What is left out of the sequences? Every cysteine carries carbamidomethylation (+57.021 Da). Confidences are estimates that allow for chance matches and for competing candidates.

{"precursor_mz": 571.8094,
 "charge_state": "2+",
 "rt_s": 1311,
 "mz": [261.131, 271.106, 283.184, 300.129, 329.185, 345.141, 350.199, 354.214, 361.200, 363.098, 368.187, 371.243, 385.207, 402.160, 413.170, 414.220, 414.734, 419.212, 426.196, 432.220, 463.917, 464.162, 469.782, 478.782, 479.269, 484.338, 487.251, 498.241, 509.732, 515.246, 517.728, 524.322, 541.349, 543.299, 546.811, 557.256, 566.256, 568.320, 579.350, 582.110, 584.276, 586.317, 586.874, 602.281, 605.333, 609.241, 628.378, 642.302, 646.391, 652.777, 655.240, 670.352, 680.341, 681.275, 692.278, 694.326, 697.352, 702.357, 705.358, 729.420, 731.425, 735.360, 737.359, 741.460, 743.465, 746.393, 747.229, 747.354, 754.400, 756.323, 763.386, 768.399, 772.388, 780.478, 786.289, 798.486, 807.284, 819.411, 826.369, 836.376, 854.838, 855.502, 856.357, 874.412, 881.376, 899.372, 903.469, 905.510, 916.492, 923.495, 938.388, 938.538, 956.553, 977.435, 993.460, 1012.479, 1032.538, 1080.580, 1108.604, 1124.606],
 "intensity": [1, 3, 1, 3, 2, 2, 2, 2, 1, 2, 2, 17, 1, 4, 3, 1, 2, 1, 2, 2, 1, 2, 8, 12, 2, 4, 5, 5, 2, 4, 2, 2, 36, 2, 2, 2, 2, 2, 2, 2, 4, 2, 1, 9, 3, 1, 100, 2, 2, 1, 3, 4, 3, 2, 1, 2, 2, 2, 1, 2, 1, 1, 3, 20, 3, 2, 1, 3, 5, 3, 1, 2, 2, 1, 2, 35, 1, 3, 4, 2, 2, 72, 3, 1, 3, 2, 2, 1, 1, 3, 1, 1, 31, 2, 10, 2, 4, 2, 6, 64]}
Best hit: GETGGLSGLPVR
ID confidence: 0.99
Could also be: n/a
Formula: C48H83N15O17 | Error: -4.3 ppm | Explained intensity: 61% | Bond coverage: 8 of 11 | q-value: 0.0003 | Observed mass: 1141.604 Da | Order not shown by the fragments: G8-L9, P10-R12
Explained peaks: 628.378 is y6, 855.502 is y9, 541.349 is y5, 798.486 is y8, 956.553 is y10, 741.460 is y7, 371.243 is y3, 478.782 is y10^2+, 602.281 is b7, 469.782 is y10-18^2+, 487.251 is a6, 515.246 is b6, 584.276 is b7-18, 402.160 is b5, 329.185 is internal TGGL, 345.141 is b4, 543.299 is y11^2+, 772.388 is b9, 524.322 is y5-17, 354.214 is y3-17, 938.538 is y10-18, 780.478 is y8-18

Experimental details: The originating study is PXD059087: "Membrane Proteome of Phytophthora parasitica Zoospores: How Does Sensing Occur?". The sample material stems from Phytophthora nicotianae. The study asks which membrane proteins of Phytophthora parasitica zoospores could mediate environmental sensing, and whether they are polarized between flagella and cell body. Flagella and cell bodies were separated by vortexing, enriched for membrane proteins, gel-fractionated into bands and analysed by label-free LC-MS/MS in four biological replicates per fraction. Experimental condition: material: zoospore cell body membrane fraction; time: zoospore stage; medium: V8 liquid medium, then 2% water agar for 7 days, zoospores released in water; extract: membrane-enriched (Mem-PER), SDS-PAGE gel band in-gel tryptic digest. Protease: trypsin. For these measurements the instrument was timsTOF Pro.